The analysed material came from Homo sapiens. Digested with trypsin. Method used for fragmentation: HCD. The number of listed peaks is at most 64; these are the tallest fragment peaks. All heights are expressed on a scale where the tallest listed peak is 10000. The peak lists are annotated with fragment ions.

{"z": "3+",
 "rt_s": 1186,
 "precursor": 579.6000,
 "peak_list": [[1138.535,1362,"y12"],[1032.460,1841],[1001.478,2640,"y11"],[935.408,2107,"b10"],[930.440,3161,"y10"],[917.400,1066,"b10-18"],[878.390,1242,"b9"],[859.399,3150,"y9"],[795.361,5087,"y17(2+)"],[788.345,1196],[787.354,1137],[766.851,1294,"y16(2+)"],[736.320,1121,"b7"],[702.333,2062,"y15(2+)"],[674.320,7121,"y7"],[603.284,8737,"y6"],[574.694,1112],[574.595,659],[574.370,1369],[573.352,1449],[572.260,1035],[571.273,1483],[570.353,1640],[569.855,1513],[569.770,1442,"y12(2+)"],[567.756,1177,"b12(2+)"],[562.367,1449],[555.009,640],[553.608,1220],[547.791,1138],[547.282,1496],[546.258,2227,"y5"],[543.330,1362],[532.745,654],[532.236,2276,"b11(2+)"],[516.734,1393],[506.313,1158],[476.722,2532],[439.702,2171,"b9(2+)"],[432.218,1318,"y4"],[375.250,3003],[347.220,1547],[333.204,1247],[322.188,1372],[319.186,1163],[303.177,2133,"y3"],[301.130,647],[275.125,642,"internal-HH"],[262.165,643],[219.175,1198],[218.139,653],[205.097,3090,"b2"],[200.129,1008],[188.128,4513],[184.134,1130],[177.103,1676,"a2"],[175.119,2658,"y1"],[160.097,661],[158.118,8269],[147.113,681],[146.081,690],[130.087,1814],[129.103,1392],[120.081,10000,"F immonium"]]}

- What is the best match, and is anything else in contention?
  FGQ(deam)GAHHAAGQAGNEAGR
Estimated confidence: very high, 99%